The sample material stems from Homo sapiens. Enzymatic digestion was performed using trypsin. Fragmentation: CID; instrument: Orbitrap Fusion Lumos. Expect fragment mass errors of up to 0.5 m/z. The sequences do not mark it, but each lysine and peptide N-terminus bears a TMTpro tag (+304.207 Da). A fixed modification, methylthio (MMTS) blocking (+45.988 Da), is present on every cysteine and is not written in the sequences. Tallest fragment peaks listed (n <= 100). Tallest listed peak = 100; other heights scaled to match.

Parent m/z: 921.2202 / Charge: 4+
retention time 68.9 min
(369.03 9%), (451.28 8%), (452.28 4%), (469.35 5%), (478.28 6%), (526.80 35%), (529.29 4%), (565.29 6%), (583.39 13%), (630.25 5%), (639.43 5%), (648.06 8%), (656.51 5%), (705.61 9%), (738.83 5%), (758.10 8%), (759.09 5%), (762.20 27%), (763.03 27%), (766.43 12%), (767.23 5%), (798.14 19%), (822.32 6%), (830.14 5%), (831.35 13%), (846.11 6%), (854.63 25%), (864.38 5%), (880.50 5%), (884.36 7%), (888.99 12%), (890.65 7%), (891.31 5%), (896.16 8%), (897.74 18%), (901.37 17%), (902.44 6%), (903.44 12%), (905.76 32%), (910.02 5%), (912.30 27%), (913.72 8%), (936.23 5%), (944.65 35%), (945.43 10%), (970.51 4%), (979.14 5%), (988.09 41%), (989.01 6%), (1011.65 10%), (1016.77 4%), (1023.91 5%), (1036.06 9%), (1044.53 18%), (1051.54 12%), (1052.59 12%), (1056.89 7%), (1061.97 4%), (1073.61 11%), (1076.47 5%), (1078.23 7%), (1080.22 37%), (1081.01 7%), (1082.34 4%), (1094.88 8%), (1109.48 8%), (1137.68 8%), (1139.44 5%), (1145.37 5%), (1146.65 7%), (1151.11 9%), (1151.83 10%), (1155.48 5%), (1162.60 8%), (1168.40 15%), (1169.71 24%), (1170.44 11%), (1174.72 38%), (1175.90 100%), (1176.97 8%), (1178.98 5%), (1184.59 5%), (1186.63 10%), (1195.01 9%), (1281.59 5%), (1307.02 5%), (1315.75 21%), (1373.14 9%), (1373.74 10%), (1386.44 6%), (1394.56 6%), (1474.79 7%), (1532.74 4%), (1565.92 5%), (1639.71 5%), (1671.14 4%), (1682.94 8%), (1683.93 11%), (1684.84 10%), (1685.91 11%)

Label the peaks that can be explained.
451.28: y3
565.29: y4
1146.65: y6
1532.74: y9
831.35: y10 2+
896.16: y11 2+
944.65: y12 2+
988.09: y13 2+
1044.53: y14 2+
1080.22: y15 2+
1315.75: y19 2+
1373.14: y20 2+
469.35: b3 2+
526.80: b4 2+
583.39: b5 2+
648.06: b6 2+
798.14: b9 2+
854.63: b10 2+
888.99: b11-H2O 2+
1137.68: y16 2+ or a5
1195.01: y17 2+ or b16-H2O 2+

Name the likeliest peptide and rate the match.
KAEDIENDALSPEEQEECKNYLR
ID confidence: 99%
Runners-up: none